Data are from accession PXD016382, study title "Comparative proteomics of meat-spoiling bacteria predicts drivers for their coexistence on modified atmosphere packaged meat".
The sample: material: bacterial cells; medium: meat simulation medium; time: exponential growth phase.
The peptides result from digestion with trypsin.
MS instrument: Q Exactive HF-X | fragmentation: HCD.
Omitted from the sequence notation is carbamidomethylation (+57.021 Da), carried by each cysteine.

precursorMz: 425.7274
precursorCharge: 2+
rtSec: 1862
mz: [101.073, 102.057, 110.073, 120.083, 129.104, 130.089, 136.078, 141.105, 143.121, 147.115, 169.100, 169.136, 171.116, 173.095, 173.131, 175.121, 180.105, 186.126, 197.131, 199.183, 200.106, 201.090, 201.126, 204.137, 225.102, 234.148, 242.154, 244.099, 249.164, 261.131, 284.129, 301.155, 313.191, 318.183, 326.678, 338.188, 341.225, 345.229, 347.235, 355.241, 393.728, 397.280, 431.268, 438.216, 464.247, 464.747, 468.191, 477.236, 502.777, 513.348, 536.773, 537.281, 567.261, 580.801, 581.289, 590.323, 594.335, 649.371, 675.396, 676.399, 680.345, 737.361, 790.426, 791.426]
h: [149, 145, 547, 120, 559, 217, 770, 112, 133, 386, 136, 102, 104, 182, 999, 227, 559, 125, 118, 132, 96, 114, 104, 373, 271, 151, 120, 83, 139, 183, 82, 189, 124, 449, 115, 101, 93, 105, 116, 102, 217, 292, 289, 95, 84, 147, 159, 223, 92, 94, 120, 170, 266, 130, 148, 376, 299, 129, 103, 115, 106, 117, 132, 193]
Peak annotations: 147.115 -> y1; 477.236 -> y5; 590.323 -> y6; 737.361 -> y7; 261.131 -> b2; 129.104 -> y1-H2O; 130.089 -> y1-NH3; 197.131 -> b2-CH4SO; 393.728 -> precursor-CH4SO++
Peptide: LM(+15.99)IGGTDK (confidence 90%)
Mods: oxidation on M2; Error: +16.0 ppm; Matched intensity: 18%; Bonds covered: 4 of 7; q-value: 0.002; Protein match: DEAD-box ATP-dependent RNA helicase CshB (cshB, A0A1D2K914); Protein's organism: Brochothrix thermosphacta; Measured neutral mass: 849.440 Da; Residues whose order the peaks leave open: G4-D7